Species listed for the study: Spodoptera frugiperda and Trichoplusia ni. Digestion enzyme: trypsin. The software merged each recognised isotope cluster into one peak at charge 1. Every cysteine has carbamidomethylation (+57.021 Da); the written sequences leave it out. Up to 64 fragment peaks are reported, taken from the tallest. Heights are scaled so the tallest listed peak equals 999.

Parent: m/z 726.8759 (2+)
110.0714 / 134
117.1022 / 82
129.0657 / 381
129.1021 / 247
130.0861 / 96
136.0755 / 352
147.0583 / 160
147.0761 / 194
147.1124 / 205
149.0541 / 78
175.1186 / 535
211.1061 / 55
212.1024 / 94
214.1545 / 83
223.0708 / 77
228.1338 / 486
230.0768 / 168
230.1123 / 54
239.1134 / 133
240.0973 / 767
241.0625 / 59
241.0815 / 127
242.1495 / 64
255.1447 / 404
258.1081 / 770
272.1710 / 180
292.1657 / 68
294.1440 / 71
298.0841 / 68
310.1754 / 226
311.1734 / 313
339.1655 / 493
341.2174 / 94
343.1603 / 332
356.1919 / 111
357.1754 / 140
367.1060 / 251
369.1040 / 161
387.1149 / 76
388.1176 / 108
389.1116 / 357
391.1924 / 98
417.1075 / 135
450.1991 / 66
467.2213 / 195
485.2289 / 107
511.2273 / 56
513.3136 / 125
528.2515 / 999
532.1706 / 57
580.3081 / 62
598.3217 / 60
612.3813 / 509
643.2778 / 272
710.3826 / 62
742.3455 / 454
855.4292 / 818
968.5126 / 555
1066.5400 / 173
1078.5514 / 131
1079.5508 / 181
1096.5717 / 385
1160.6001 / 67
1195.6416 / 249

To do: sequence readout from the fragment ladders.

Neutral mass 1451.737 Da (precursor m/z 726.8759, 2+).

y ions, from the C-terminus, starting at water plus a proton (19.018):
y1 175.1186: +156.1008 = R
y3 391.1924: +216.0738 = a gap that may be D + T, or E + S (this step gives no order)
y4 528.2515: +137.0591 = H
y5 643.2778: +115.0263 = D
y6 742.3455: +99.0677 = V
y7 855.4292: +113.0837 = L/I
y8 968.5126: +113.0834 = L/I
y9 1096.5717: +128.0591 = Q
y10 1195.6416: +99.0699 = V
What is left from the last y ion to MH+: 257.10 = a gap that may be A + W, or C(+57.02) + P, or E + Q (this step gives no order)

b series, read from the N-terminus, starting from a proton (1.007):
b2 258.1081: +257.1008 = a gap that may be A + W, or C(+57.02) + P, or E + Q (this step gives no order)
b3 357.1754: +99.0673 = V
b4 485.2289: +128.0535 = Q
b5 598.3217: +113.0928 = L/I

Reading, N- to C-terminus: (257.1008 Da)VQLLVDH(216.0738 Da)R (unresolved stretches are given as masses). L stands for leucine or isoleucine, which have the same mass.

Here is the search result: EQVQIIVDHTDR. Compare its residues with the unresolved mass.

Gap 257.1008 -> EQ (257.101)
Gap 216.0738 -> TD (216.075)
Calculated mass 1451.737 Da; observed 1451.737 Da.

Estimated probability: 99%
Labelled peaks:
- y4+, 528.2515
- y7+, 855.4292
- b2+, 258.1081
- b2-H2O+, 240.0973
- y8+, 968.5126
- y1+, 175.1186
- b3-H2O+, 339.1655
- internal-QV, 228.1338
- y6+, 742.3455
- y9+, 1096.5717
- y5+, 643.2778
- y10+, 1195.6416
- b4-H2O+, 467.2213
- y9-NH3+, 1079.5508
- b3+, 357.1754
- immonium H, 110.0714
- internal-HT, 239.1134
- y9-H2O+, 1078.5514
- b2-NH3+, 241.0815
- internal-QVQ, 356.1919
- b4+, 485.2289
- y3+, 391.1924
- internal-VQI, 341.2174
- internal-QI-CO, 214.1545
- internal-QI, 242.1495
- b5-H2O+, 580.3081
- b5+, 598.3217
- y4-NH3+, 511.2273
- a2+, 230.1123